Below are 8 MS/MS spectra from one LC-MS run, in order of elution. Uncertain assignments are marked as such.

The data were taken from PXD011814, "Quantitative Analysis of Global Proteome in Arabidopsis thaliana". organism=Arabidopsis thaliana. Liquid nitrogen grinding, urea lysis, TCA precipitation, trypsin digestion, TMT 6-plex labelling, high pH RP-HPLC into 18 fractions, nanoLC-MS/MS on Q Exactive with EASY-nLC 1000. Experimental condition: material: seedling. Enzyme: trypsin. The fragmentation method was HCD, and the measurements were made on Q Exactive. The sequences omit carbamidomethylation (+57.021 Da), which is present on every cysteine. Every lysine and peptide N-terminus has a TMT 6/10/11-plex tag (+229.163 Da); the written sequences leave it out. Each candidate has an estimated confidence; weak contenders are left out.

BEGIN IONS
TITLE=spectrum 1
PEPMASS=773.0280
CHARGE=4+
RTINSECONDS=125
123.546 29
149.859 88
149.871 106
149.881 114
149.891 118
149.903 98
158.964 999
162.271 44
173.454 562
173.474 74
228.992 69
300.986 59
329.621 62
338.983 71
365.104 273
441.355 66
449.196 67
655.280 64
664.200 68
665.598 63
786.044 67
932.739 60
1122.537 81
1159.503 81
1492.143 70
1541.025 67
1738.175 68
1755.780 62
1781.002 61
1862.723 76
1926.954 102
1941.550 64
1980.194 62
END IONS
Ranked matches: none found

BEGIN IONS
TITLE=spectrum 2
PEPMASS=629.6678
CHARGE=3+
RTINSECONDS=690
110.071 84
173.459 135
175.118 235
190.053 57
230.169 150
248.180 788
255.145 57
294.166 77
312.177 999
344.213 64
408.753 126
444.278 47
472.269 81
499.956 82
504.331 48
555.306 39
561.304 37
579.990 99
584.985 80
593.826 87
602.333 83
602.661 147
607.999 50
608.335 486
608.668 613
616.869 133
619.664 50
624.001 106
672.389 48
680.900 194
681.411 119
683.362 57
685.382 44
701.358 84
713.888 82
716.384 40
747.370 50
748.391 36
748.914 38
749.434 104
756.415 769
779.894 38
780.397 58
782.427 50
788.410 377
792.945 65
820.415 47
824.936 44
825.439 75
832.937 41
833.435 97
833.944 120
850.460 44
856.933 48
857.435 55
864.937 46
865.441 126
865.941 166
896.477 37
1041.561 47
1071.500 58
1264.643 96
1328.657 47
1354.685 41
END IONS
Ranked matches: {"GGKDSPADSASPSPR": 0.25}
Marked peaks:
* 175.118 = y1
* 230.169 = tag ion
* 255.145 = y2-NH3
* 344.213 = b2
* 408.753 = b4++
* 593.826 = b8++
* 624.001 = p-NH3+++
* 701.358 = y7
* 716.384 = b11++
* 1071.500 = y11

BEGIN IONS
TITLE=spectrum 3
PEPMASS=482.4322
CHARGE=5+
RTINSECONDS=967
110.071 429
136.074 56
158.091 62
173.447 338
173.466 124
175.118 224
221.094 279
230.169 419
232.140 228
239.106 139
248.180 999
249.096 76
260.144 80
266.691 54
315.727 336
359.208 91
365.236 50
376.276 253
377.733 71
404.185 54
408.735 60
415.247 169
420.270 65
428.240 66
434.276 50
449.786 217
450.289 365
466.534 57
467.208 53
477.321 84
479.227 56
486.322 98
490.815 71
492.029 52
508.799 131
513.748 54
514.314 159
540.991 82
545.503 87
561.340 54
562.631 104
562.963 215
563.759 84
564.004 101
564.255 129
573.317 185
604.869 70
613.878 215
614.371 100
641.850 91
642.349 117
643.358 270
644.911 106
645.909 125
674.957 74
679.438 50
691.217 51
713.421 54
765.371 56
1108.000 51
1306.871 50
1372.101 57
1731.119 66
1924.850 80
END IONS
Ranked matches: not identified

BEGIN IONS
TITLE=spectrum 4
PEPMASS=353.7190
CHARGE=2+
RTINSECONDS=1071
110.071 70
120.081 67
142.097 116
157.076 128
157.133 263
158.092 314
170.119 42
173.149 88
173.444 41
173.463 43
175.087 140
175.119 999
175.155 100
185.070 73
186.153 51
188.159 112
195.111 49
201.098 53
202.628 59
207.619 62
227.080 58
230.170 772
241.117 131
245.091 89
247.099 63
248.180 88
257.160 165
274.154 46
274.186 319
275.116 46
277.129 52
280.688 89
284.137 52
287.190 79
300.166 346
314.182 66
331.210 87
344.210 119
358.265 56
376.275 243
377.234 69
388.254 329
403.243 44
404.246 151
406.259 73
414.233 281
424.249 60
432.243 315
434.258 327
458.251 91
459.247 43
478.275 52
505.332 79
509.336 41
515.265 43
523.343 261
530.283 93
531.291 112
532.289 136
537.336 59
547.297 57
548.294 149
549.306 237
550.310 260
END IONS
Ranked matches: unidentified

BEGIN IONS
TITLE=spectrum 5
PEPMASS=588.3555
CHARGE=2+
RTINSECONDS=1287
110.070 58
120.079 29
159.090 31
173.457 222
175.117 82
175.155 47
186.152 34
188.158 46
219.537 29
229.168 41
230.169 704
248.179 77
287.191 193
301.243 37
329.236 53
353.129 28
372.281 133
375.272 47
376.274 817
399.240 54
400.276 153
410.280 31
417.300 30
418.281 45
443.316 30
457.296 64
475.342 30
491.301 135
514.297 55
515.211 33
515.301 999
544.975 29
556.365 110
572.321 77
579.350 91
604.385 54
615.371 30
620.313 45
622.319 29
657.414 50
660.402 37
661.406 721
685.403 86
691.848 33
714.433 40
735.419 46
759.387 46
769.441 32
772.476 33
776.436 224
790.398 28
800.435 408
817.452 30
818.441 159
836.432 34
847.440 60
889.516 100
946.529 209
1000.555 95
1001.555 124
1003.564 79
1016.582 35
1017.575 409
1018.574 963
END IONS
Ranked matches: {"GIDGEVK": 0.85}
Share of listed intensity explained: 53%
Bond coverage: 6 of 6
Taxon: Arabidopsis thaliana
Marked peaks:
* 230.169 = tag ion
* 287.191 = b1
* 372.281 = a2
* 376.274 = y1
* 400.276 = b2
* 475.342 = y2
* 515.301 = b3
* 572.321 = b4
* 579.350 = p-H2O++
* 604.385 = y3
* 661.406 = y4
* 776.436 = y5
* 800.435 = b6
* 889.516 = y6

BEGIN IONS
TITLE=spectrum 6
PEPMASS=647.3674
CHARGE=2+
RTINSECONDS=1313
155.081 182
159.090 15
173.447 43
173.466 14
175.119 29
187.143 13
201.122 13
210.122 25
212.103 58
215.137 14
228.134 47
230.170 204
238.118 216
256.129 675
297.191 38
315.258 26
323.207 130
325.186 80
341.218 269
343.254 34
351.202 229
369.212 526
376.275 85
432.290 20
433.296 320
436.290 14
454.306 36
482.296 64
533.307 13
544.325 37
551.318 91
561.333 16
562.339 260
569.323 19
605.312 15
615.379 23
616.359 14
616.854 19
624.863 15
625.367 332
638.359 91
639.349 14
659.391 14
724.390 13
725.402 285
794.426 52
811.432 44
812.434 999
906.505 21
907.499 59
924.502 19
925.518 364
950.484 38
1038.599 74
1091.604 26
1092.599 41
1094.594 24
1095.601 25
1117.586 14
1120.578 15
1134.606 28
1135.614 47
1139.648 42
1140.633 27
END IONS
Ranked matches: unidentified

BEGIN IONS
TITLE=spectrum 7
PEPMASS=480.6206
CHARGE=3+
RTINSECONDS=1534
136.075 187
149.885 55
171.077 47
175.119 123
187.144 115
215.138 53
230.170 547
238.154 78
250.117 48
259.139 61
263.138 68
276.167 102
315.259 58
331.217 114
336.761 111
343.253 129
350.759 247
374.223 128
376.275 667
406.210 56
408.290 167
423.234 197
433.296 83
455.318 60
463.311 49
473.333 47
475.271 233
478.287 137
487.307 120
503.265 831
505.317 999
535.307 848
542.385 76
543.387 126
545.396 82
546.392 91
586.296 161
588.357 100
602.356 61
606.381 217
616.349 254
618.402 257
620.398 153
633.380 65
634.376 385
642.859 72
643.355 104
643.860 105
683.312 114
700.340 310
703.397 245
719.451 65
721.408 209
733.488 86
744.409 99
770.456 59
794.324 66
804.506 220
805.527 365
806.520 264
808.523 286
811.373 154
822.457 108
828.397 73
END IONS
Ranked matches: {"TFGVSTLEK": 0.99}
Share of listed intensity explained: 42%
Bond coverage: 8 of 8
Taxon: Arabidopsis thaliana
Marked peaks:
* 230.170 = tag ion
* 331.217 = b1
* 376.275 = y1
* 478.287 = b2
* 487.307 = y2-H2O
* 505.317 = y2
* 535.307 = b3
* 606.381 = a4
* 618.402 = y3
* 634.376 = b4
* 703.397 = b5-H2O
* 719.451 = y4
* 721.408 = b5
* 822.457 = b6

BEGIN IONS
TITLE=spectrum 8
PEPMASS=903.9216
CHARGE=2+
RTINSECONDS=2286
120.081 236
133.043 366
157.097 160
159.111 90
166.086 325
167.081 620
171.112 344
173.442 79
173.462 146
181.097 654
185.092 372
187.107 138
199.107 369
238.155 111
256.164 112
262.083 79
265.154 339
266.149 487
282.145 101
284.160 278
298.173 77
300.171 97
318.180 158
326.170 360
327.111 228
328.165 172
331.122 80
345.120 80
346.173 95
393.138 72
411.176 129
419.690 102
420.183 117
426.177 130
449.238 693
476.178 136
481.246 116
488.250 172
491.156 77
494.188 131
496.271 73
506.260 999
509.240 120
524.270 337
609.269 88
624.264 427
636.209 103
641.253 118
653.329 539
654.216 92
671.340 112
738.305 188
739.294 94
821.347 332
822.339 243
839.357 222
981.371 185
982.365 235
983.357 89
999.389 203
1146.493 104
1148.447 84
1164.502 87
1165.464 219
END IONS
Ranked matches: unknown